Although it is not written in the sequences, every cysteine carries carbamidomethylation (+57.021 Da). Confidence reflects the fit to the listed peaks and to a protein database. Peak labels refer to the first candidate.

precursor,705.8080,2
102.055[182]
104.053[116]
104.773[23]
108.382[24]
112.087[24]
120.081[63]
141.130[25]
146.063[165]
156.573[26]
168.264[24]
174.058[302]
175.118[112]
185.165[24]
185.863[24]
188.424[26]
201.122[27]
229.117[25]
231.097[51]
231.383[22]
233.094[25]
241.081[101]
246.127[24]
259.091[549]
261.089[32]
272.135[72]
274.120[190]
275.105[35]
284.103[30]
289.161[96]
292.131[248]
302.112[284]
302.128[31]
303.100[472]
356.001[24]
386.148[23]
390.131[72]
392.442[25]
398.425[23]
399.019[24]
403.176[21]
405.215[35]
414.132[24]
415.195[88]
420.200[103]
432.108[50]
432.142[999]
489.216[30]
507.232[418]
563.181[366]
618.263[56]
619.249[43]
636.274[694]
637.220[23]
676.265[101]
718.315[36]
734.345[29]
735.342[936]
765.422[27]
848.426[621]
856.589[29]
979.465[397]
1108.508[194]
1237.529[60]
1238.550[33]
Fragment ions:
- 102.055: immonium E
- 104.053: immonium M
- 112.087: immonium R-NH3
- 146.063: a1
- 174.058: b1
- 175.118: y1
- 201.122: int. VE-CO
- 229.117: int. VE
- 231.097: int. EE-CO
- 233.094: int. EM-CO
- 241.081: int. EE-H2O
- 259.091: int. EE
- 261.089: int. EM
- 272.135: y2-NH3
- 275.105: a2
- 289.161: y2
- 303.100: b2
- 390.131: int. EEM
- 403.176: y3-NH3
- 414.132: b3-H2O
- 420.200: y3
- 432.142: b3
- 507.232: y4
- 563.181: b4
- 618.263: y5-H2O
- 619.249: y5-NH3
- 636.274: y5
- 676.265: b5
- 718.315: y6-NH3
- 735.342: y6
- 848.426: y7
- 979.465: y8
- 1108.508: y9
Plausible peptides: {"[+42.0106]-MEEMLVESMNR": "99%"}
PTMs: acetylation on the N-terminus
Theoretical neutral mass: 1409.5989 Da
Protein match: Dolichyl-diphosphooligosaccharide-protein glycosyltransferase subunit TMEM258 (LOC116306875, A0A6P8J078)
Location: 1-11
Residues whose order the peaks leave open: none

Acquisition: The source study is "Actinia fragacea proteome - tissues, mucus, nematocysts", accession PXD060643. Species of origin: Actinia fragacea. Conditions of this sample: extract: SDT buffer protein extract, trypsin digest. Digested with trypsin. Which instrument? Q Exactive HF.